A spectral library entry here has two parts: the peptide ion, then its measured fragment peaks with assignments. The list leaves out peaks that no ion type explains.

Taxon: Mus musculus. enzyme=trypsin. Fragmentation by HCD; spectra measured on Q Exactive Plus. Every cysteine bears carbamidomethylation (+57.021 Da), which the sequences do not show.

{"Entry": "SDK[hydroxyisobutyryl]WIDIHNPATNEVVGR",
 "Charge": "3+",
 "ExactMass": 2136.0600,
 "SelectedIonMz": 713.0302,
 "peakList": {"110.072": [0.30, "imm(H)"], "159.092": [0.06, "imm(W)"], "175.072": [0.06, "a2"], "175.119": [0.08, "y1"], "203.068": [0.05, "b2"], "232.142": [0.06, "y2"], "251.151": [0.09, "internal IH"], "252.110": [0.19, "internal HN"], "330.167": [0.05, "internal DK[hydroxyisobutyryl]"], "331.209": [0.07, "y3"], "342.204": [0.05, "internal IDI"], "365.194": [0.07, "internal IHN"], "366.178": [0.09, "internal DIH"], "373.225": [0.11, "internal K[hydroxyisobutyryl]W-28"], "399.188": [0.13, "b3-18"], "401.221": [0.05, "internal K[hydroxyisobutyryl]W"], "415.201": [0.10, "internal WID"], "417.199": [0.43, "b3"], "430.279": [0.10, "y4"], "479.263": [0.05, "internal IDIH"], "559.324": [0.05, "y5"], "597.307": [0.09, "y11^2"], "603.281": [0.08, "b4"], "673.367": [0.11, "y6"], "711.365": [0.08, "y13^2"], "767.903": [0.05, "y14^2"], "774.414": [0.25, "y7"], "845.450": [0.10, "y8"], "852.434": [0.05, "y15-17^2"], "860.944": [0.10, "y15^2"], "924.491": [0.05, "y9-18"], "925.485": [0.06, "y9-17"], "942.505": [1.00, "y9"], "1039.529": [0.06, "y10-17"], "1056.547": [0.36, "y10"], "1193.609": [0.11, "y11"]}}
Reliability: 0.90

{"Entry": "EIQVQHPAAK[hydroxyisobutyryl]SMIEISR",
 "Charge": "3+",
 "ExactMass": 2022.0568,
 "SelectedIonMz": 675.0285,
 "peakList": {"101.071": [0.20, "imm(Q)"], "104.053": [0.06, "imm(M)"], "110.072": [0.36, "imm(H)"], "169.098": [0.06, "internal PA"], "175.120": [0.17, "y1"], "200.140": [0.10, "internal QV-28"], "215.140": [0.88, "a2"], "225.124": [0.16, "b2-18"], "228.136": [0.08, "internal QV"], "235.120": [0.11, "internal HP"], "242.150": [0.07, "internal IQ"], "243.134": [0.17, "b2"], "245.126": [0.09, "y2-17"], "262.152": [0.12, "y2"], "266.125": [0.07, "internal QH"], "353.183": [0.37, "b3-18"], "356.191": [0.08, "internal QVQ"], "365.193": [0.15, "internal VQH"], "371.193": [0.08, "b3"], "375.236": [0.24, "y3"], "452.252": [0.06, "b4-18"], "504.279": [0.41, "y4"], "617.365": [0.47, "y5"], "644.854": [0.19, "y11^2"], "704.378": [0.19, "y12-18^2"], "713.382": [0.08, "y12^2"], "717.375": [0.13, "b6-18"], "748.403": [0.27, "y6"], "768.410": [0.07, "y13-18^2"], "768.904": [0.08, "y13-17^2"], "826.950": [0.06, "y14^2"], "835.438": [0.75, "y7"], "881.968": [0.12, "y15-18^2"], "882.467": [0.18, "y15-17^2"], "885.466": [0.07, "b8-18"], "890.975": [0.07, "y15^2"], "956.499": [0.17, "b9-18"], "974.519": [0.11, "b9"], "1049.573": [0.17, "y8"], "1120.604": [0.20, "y9"], "1191.651": [0.15, "y10"], "1270.679": [0.08, "y11-18"], "1288.697": [1.00, "y11"], "1425.749": [0.09, "y12"]}}
Reliability: 0.90